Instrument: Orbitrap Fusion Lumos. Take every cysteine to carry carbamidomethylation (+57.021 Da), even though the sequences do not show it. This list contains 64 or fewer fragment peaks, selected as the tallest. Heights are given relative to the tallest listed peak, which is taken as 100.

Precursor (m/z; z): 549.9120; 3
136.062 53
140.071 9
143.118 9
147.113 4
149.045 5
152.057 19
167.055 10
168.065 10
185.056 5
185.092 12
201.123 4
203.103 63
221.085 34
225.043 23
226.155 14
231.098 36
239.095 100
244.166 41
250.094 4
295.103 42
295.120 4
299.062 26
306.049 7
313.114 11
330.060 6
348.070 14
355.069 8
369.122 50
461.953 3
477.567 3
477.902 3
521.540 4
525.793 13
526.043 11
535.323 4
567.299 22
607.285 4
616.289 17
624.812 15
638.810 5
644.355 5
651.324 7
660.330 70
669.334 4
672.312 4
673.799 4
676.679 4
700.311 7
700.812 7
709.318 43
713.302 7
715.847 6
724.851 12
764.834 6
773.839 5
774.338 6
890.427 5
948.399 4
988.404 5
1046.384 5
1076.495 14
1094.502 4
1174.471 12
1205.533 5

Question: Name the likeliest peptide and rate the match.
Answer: TEADMRNS(+79.97)QYKPK
How sure: 99%

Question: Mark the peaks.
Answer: 147.113 is y(1), 203.103 is a(2), 226.155 is y(2)-H2O, 231.098 is b(2), 244.166 is y(2), 535.323 is y(4), 567.299 is y(9)-H3PO4++, 607.285 is y(9)-H2O++, 616.289 is y(9)++, 624.812 is y(10)-H3PO4++, 660.330 is y(11)-H3PO4++, 673.799 is y(10)++, 700.311 is y(11)-H2O++, 700.812 is y(11)-H2O++ 13C, 709.318 is y(11)++, 724.851 is y(12)-H3PO4++, 764.834 is y(12)-H2O++, 773.839 is y(12)++, 774.338 is y(12)++ 13C

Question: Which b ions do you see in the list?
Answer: b2.

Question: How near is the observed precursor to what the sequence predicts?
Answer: Error +1.1 ppm vs. calculated m/z 549.9114.

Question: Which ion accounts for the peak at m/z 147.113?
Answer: The m/z 147.113 peak is y(1), meaning the last residue (K), charge 1+.

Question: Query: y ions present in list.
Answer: y1, y2, y4, y9, y10, y11 and y12.